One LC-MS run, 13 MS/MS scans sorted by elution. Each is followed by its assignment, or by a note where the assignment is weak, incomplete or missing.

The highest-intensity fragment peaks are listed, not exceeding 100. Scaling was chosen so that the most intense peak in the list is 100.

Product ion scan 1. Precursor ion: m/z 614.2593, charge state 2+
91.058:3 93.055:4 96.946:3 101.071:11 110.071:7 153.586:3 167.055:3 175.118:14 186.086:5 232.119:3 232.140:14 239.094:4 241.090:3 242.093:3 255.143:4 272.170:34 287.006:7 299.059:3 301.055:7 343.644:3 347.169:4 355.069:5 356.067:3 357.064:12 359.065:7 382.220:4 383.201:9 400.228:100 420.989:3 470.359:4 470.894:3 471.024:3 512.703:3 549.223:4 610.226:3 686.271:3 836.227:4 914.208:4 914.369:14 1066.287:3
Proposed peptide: ANQPMHSDDGR [99%]
Monoisotopic mass: 1226.5098 Da
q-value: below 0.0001
From protein: asparagine synthase (glutamine-hydrolyzing) (NITMOv2_3492, A0A0K2GGA1)
Assignments: y8 914.369 | y1 175.118 | y2 232.140 | immonium Q 101.071 | immonium H 110.071 | b2 186.086 | y5 549.223 | y3 347.169 | y6++ 343.644

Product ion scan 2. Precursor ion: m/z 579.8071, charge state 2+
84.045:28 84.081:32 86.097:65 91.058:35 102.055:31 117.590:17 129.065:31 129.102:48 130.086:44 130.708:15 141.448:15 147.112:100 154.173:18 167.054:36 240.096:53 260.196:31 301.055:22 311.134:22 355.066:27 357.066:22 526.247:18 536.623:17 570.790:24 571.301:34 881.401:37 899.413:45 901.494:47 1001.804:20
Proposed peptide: EQAGVREEIK [90%]
Monoisotopic mass: 1157.6041 Da
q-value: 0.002
From protein: Uncharacterized protein (NITMOv2_1108, A0A0K2G9K5)
Assignments: y1 147.112 | immonium L/I 86.097 | b2-H2O 240.096 | y1-H2O 129.102 | y8 901.494 | b8 899.413 | y1-NH3 130.086 | b8-H2O 881.401 | p-NH3++ 571.301 | immonium K-NH3 84.081 | a1 102.055 | y2 260.196 | int. AG 129.065 | immonium E-H2O 84.045 | b3-H2O 311.134

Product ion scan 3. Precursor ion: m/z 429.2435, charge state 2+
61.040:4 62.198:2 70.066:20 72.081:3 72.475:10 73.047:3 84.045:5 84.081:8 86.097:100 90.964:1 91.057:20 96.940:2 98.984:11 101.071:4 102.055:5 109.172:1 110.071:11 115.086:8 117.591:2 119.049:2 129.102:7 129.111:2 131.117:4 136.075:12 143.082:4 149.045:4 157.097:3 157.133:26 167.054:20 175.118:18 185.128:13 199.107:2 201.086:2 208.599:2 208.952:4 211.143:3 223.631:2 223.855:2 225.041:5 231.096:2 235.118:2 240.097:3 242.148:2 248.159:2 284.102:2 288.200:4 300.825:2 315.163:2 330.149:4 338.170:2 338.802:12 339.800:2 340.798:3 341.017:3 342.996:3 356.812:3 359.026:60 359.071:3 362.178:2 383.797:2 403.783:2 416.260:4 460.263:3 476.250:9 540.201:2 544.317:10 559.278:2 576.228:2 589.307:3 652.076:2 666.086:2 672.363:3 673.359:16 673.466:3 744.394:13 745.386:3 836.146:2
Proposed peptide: LAEQQLR [99%]
Monoisotopic mass: 856.4767 Da
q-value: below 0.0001
From protein: TniQ domain-containing protein (NITMOv2_0117, A0A0K2G7H6)
Assignments: immonium L/I 86.097 | a2 157.133 | y1 175.118 | y5 673.359 | b2 185.128 | y6 744.394 | y4 544.317 | immonium E-H2O 84.045 | immonium E 102.055 | y3 416.260 | immonium Q 101.071 | y2 288.200 | immonium R 129.111

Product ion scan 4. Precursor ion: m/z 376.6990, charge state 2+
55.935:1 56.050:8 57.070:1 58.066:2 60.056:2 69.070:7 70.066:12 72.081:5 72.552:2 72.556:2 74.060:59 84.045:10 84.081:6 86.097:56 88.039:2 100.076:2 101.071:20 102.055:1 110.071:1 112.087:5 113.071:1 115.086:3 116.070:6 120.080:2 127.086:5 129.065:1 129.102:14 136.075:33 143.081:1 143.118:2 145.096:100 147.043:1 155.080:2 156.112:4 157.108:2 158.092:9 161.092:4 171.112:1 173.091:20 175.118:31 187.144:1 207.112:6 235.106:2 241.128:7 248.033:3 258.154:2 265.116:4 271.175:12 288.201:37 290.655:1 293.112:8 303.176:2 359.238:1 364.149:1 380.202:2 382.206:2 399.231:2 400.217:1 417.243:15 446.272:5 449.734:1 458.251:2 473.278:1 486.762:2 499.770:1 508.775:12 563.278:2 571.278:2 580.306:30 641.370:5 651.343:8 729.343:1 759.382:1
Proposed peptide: TAAGYAAK [85%] or anything else [15%]
Monoisotopic mass: 751.3865 Da
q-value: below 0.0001
From protein: Uncharacterized protein (NITMOv2_0635, A0A0K2G7X3)
Assignments: a2 145.096 | a1 74.060 | immonium Y 136.075 | y6 580.306 | int. AG-CO 101.071 | b2 173.091 | y1-H2O 129.102 | y3-H2O 271.175 | y7 651.343 | immonium K-NH3 84.081 | int. YA-CO 207.112 | int. AA-CO 115.086 | int. YA 235.106 | y6-NH3 563.278 | b2-H2O 155.080 | y6++ 290.655 | int. AA 143.081 | int. AG 129.065

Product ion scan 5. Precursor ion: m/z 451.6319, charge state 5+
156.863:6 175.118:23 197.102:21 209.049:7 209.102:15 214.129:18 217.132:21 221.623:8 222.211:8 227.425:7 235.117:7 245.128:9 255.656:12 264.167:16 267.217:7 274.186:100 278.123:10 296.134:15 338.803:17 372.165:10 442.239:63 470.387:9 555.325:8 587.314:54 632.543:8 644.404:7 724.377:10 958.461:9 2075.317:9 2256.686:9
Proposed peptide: GRLDLSAHPFTTSFHPTDVR [90%]
Monoisotopic mass: 2253.1291 Da
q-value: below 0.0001
From protein: Metal-dependent carboxypeptidase (NITMOv2_0918, A0A0K2G9S9)
Assignments: y2 274.186 | b4 442.239 | y5 587.314 | y1 175.118 | b2-NH3 197.102 | int. PF-CO 217.132 | b2 214.129 | int. AH 209.102 | int. SAH 296.134 | int. SAH-H2O 278.123 | int. SFH 372.165 | y6 724.377 | y8 958.461 | int. PF 245.128 | b4++ 221.623 | b5 555.325 | int. HP 235.117

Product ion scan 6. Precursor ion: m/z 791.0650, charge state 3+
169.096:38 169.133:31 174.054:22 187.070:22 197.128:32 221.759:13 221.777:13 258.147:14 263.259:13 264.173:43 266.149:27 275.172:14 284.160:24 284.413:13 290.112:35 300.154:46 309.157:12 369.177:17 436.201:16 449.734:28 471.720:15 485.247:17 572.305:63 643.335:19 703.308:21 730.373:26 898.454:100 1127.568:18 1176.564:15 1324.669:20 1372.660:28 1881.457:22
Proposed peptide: DALAPAFQGKPVDTTEENLQAR [60%] or anything else [40%]
Assignments: b3 300.154 | y12 1372.660 | y6 730.373 | b2 187.070

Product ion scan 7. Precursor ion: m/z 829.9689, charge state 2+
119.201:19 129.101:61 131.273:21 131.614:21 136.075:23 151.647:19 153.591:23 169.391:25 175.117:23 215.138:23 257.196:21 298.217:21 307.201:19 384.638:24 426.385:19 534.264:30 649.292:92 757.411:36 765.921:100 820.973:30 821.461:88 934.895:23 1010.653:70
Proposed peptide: RTFEDWVVRPLLK [60%] or anything else [40%]
Assignments: b5 649.292 | p-NH3++ 821.461 | y8 1010.653 | y1-H2O 129.101 | p-H2O++ 820.973 | b4 534.264

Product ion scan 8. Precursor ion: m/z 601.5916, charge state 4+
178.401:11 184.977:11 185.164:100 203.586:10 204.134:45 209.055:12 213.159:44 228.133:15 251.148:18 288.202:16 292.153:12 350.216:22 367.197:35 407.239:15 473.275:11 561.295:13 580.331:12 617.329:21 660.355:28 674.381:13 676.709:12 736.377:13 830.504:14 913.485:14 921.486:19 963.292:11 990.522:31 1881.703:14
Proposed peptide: VLVLHGPNLNLLGNREPSIYGK [90%]
Monoisotopic mass: 2402.3434 Da
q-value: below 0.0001
From protein: 3-dehydroquinate dehydratase (aroQ, A0A0K2GD24)
Assignments: a2 185.164 | y2 204.134 | b2 213.159 | y3 367.197 | y18+++ 660.355 | int. VLH 350.216 | y11++ 617.329 | y17++ 921.486 | int. LH 251.148 | int. NL 228.133 | b8-NH3++ 407.239 | b8 830.504

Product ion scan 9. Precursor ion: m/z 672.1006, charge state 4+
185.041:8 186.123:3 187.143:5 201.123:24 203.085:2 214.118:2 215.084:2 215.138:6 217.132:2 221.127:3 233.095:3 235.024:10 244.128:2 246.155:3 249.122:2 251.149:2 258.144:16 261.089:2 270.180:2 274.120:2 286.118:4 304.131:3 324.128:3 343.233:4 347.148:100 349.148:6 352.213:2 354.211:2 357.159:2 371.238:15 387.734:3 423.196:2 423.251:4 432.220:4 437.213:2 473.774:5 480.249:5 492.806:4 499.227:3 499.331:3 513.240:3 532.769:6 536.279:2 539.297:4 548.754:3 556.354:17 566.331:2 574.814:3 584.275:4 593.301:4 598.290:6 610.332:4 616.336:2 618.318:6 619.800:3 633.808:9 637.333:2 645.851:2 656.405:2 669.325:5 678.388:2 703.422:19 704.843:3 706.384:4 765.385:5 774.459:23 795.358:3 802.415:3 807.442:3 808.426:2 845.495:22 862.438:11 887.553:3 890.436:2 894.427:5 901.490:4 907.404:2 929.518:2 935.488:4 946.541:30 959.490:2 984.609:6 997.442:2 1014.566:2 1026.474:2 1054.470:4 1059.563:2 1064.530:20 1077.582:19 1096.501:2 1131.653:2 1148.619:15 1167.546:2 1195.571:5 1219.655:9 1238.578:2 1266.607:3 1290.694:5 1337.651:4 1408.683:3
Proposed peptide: TVGIVGEHLTGAEMAAAMTAAFGKPVR [99%]
Monoisotopic mass: 2684.3778 Da
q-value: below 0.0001
From protein: NmrA-like family domain-containing protein 1 (NMRAL, A0A0K2GHQ7)
Assignments: y9 946.541 | b2 201.123 | y7 774.459 | y8 845.495 | y10 1077.582 | y6 703.422 | y5 556.354 | b3 258.144 | y3 371.238 | y11 1148.619 | y12 1219.655 | int. LT 215.138 | y9++ 473.774 | int. LT-CO 187.143 | y13 1290.694 | y8++ 423.251 | y12++ 610.332 | y10++ 539.297 | int. AMT-H2O 286.118 | y7++ 387.734 | y11++ 574.814 | int. GEH 324.128 | int. MT 233.095 | y3++ 186.123 | y4 499.331 | int. AMT 304.131 | int. MA 203.085 | int. MAA 274.120 | int. AAA 214.118 | int. HL 251.149 | int. MT-H2O 215.084 | y3-NH3 354.211 | y6++ 352.213 | y13++ 645.851 | int. TAA 244.128 | int. VGEH 423.196 | y9-NH3 929.518 | int. GEHL 437.213 | int. VGI 270.180 | y10-H2O 1059.563 | int. EM 261.089 | y18++ 890.436 | y13-NH3++ 637.333

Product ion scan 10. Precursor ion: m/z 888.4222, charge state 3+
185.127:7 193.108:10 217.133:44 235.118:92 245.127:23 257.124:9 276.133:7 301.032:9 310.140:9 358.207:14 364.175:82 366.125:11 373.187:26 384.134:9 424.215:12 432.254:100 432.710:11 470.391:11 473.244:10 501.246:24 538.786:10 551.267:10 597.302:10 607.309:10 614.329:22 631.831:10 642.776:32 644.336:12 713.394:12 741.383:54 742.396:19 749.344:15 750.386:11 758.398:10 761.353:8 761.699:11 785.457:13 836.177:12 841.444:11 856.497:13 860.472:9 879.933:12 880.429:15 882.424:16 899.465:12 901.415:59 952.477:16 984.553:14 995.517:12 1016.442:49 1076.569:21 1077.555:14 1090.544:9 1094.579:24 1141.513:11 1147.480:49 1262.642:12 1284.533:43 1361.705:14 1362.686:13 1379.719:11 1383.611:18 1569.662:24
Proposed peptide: HPFPFQQLVWVHMDC[Carbamidomethyl]PPDGSLR [99%]
Monoisotopic mass: 2662.2573 Da
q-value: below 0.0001
From protein: Putative Tn7-like transposition protein C (NITMOv2_0118, A0A0K2G6J0)
Assignments: y4 432.254 | b2 235.118 | b3-H2O 364.175 | y8 901.415 | y7 741.383 | y10 1147.480 | y9 1016.442 | int. PF-CO 217.133 | y11 1284.533 | y11++ 642.776 | int. PFQ 373.187 | b9 1094.579 | int. PFQQ 501.246 | int. PF 245.127 | int. PFQQL 614.329 | b9-H2O 1076.569 | y12 1383.611 | b7 882.424 | y3-NH3 358.207 | b9-NH3 1077.555 | b11-H2O 1361.705 | b11-NH3 1362.686 | b8 995.517 | y6 644.336 | b10-H2O 1262.642 | int. PFQQLV 713.394 | b11 1379.719 | b7-H2O++ 432.710 | b12-NH3++ 750.386 | b10-H2O++ 631.831 | b9-H2O++ 538.786 | int. PPD 310.140 | int. HMD 384.134 | int. QQ 257.124 | int. FQ 276.133

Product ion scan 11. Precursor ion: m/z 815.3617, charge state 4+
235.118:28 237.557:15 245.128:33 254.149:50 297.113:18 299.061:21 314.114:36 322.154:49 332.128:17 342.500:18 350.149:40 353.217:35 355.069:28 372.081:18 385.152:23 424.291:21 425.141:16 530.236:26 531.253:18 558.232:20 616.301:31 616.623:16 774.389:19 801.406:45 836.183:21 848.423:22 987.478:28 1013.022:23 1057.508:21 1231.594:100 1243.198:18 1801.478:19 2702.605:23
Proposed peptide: [Gln->pyro-Glu]-QPYWFNPHSC[Carbamidomethyl]GYYDTKPFWFVENHR [60%] or anything else [40%]
Assignments: y9 1231.594 | y9++ 616.301 | y7 987.478 | a4 530.236 | b4 558.232

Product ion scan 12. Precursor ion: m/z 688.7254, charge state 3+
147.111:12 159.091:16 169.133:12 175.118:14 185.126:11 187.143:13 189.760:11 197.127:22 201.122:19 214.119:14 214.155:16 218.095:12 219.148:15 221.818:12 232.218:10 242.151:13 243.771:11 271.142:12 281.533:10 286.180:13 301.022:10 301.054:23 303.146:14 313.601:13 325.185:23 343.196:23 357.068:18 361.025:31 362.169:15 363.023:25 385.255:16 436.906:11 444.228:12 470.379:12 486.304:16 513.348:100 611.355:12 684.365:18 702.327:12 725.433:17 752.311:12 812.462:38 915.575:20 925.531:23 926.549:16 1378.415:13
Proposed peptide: LTQIAEAVEALISPDPLRK [90%]
Monoisotopic mass: 2063.1627 Da
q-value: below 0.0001
From protein: Type I restriction enzyme endonuclease subunit (NITMOv2_1464, A0A0K2GA96)
Assignments: y4 513.348 | y7 812.462 | y8 925.531 | b3-H2O 325.185 | b3 343.196 | b2-H2O 197.127 | y6 725.433 | a2 187.143 | y5-NH3 611.355 | y1 147.111

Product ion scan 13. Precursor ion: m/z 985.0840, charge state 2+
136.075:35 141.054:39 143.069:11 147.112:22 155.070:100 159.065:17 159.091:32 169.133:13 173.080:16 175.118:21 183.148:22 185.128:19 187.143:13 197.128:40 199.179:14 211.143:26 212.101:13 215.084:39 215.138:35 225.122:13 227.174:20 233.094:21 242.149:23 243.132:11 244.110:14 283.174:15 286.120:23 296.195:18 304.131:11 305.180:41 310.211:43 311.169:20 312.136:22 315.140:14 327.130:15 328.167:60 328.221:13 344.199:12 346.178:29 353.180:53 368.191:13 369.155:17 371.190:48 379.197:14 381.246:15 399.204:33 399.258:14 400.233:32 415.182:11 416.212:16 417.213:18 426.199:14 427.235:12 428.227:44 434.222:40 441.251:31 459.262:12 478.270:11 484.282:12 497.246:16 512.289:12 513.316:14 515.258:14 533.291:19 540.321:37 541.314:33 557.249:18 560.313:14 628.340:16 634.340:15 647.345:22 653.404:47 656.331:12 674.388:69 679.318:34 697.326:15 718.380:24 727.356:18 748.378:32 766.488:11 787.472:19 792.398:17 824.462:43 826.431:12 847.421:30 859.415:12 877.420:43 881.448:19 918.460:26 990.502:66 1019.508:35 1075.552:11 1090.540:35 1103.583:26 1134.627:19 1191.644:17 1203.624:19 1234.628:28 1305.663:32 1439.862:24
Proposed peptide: MTILAPIVMVLLPVVMTK [99%]
Monoisotopic mass: 1968.1590 Da
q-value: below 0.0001
From protein: Uncharacterized protein (NITMOv2_0732, A0A0K2G884)
Assignments: y6 674.388 | b3-H2O 328.167 | b2-H2O 215.084 | b4-H2O 441.251 | b3 346.178 | y13 1439.862 | y1 147.112 | b2 233.094 | y7 787.472 | y5-NH3 560.313 | y3 379.197 | b5-H2O 512.289 | b4 459.262 | y4 478.270

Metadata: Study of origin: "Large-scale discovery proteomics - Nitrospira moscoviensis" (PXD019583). This one is from Nitrospira moscoviensis. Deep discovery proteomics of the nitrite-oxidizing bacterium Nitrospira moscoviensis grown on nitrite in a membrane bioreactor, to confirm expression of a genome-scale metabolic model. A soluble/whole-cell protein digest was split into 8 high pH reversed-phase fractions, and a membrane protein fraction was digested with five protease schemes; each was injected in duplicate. Sample details: run type: fraction series; strain: M-1; genome: NZ_CP011801.1; material: cells; medium: NOB mineral salts medium with nitrite; setting: membrane bioreactor, steady state; extract: soluble protein fraction, high pH reversed-phase fractionated; fraction: high pH fraction 8. The proteins were cleaved with trypsin. Instrument | Q Exactive.